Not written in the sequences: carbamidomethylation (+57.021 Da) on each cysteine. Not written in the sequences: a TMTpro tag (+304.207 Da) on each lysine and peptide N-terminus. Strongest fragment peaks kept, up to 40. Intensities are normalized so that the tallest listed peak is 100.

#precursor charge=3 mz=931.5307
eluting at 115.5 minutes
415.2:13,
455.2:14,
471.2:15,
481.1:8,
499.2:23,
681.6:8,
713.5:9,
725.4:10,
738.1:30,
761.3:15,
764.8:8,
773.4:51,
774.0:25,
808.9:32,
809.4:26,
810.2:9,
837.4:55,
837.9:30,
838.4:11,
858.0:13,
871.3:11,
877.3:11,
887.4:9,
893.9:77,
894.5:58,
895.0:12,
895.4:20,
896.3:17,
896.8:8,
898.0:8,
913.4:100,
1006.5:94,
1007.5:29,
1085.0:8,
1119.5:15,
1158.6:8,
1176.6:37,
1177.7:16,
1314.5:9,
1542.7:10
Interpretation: LASLTELESLIAAGIPAITSQSFR (0.90)
PTMs: only the fixed ones | Elemental formula: C119[13C]7H211N29[15N]2O39 | Share of listed intensity explained: 52% | Species: Streptomyces formicae | Observed mass: 2791.570 Da
Ions assigned: 455.2 y8²⁺, 471.2 b2-H2O, 681.6 b10²⁺, 725.4 y6, 738.1 b11²⁺, 773.4 b12²⁺ or y15²⁺, 808.9 b13²⁺, 837.4 b14²⁺, 893.9 b15²⁺, 1006.5 y9, 1007.5 y9 isotope, 1085.0 b19²⁺, 1119.5 y10, 1158.6 y11-H2O, 1176.6 y11, 1177.7 y11 isotope

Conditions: Sample origin: Streptomyces formicae. Recorded for this sample: material: whole-cell biomass; medium: SFM agar; time: 5 days growth. Proteins were cut into peptides with trypsin. Tandem mass spectra were obtained on Orbitrap Eclipse by means of CID fragmentation. Fragment tolerance: 0.5 m/z.